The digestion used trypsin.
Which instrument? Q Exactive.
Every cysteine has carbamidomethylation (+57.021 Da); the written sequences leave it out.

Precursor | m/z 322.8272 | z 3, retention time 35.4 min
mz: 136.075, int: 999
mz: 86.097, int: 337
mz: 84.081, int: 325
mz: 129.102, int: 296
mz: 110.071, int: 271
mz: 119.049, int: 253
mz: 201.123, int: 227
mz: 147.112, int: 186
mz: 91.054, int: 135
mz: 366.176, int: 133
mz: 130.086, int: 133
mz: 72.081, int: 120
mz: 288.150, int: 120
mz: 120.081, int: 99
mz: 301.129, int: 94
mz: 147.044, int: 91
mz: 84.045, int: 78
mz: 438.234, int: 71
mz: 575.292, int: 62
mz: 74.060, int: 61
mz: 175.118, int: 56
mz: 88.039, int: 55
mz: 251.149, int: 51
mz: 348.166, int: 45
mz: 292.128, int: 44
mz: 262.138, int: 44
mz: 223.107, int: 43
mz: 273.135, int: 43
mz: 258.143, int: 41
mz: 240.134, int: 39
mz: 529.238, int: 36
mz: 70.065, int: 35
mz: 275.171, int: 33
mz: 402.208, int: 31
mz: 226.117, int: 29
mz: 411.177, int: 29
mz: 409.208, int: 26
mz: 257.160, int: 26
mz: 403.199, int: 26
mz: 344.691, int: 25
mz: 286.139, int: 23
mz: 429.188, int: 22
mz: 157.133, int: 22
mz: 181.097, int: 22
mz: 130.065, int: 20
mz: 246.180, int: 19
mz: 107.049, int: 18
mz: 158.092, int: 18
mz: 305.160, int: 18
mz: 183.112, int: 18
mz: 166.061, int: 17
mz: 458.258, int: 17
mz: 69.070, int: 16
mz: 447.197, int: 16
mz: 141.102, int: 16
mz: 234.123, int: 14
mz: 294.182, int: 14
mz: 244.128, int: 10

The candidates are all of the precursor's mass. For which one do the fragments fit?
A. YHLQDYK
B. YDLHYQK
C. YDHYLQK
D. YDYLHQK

B, namely YDLHYQK. The number of matched b and y ions is 4 for A, 9 for B, 5 for C and 5 for D.

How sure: 99%
Peak identities:
ion	m/z
immonium Y	136.075
immonium L/I	86.097
immonium K-NH3	84.081
y1-H2O	129.102
immonium H	110.071
y1	147.112
DLH internal	366.176
y1-NH3	130.086
y4²⁺	288.150
HY internal	301.129
immonium Q-NH3	84.045
y3	438.234
y4	575.292
y1²⁺	74.060
immonium D	88.039
LH internal	251.149
YQ internal	292.128
HY-CO internal	273.135
y2-NH3	258.143
b4	529.238
y2	275.171
y6²⁺	402.208
y2-H2O	257.160
y5²⁺	344.691
HYQ internal	429.188